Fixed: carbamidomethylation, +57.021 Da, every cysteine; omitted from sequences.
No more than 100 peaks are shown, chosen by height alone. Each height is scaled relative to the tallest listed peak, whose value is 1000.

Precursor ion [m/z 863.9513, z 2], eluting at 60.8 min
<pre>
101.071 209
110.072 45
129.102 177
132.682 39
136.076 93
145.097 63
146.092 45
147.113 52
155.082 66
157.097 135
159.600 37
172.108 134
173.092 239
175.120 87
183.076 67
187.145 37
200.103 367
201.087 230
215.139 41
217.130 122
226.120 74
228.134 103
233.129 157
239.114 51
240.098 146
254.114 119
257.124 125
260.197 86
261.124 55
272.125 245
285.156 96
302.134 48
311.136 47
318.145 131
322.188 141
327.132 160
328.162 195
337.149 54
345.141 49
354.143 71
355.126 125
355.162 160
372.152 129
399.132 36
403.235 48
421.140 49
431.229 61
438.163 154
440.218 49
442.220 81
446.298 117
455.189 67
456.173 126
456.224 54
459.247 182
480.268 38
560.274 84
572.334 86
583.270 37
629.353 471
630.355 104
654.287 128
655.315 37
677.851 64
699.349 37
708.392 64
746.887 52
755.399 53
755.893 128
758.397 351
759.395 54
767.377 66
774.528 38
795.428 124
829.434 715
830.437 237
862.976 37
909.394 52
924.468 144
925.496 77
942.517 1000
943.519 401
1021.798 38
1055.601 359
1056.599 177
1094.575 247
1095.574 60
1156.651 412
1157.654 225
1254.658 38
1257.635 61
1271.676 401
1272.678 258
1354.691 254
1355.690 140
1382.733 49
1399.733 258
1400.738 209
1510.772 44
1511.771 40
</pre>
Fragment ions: 175.120: y1 +R; 322.188: y2 +F; 459.247: y3 +H; 572.334: y4 +L; 629.353: y5 +G; 758.397: y6 +E; 829.434: y7 +A; 942.517: y8 +L; 1055.601: y9 +I; 1156.651: y10 +T; 1271.676: y11 +D; 1399.733: y12 +Q; 200.103: b2 +[Carbamyl]-GV; 328.162: b3 +Q; 456.224: b4 +Q; 442.220: y3-NH3; 925.496: y8-NH3; 1254.658: y11-NH3; 1510.772: y13-NH3; 755.399: y13-H2O++; 755.893: y13-NH3++; 311.136: b3-NH3; 654.287: b6-H2O; 767.377: b7-H2O; 172.108: a2; 187.145: internal TI-CO; 215.139: internal TI; 228.134: internal VQ; 257.124: internal QQ; 327.132: internal QDT-H2O; 345.141: internal QDT; 372.152: internal QQD; 101.071: imm(Q); 110.072: imm(H); 630.355: y5 iso1; 759.395: y6 iso1; 830.437: y7 iso1; 943.519: y8 iso1; 1056.599: y9 iso1; 1157.654: y10 iso1; 1272.678: y11 iso1; 1400.738: y12 iso1; 1511.771: y13-NH3 iso1
Possible peptides:
1. [Carbamyl]-GVQQDTILAEGLHFR 99%
PTMs: carbamylation on the N-terminus; Elemental formula: C75H119N23O24; Monoisotopic mass: 1725.8798 Da; Error: +4.8 ppm; Organism: Homo sapiens; Precursor neutral mass: 1725.888 Da; Stretches of unproven order: G1-V2
Likely interfering peptide: EAATPYGIESFDSVLK, charge 2, m/z 863.94; its peaks: 147.113: y1; 201.087: b2; 260.197: y2; 272.125: b3; 446.298: y4; 708.392: y6; 795.428: y7; 924.468: y8; 1094.575: y10; 1257.635: y11; 1354.691: y12

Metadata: The sample was taken from Homo sapiens. Experimental condition: clinical group: histologically normal; time: adult; material: kidney; extract: basic reversed-phase peptide fractionation; method: basic reversed-phase fractionation, LTQ Orbitrap Velos; fraction: 24. The data were collected using HCD fragmentation.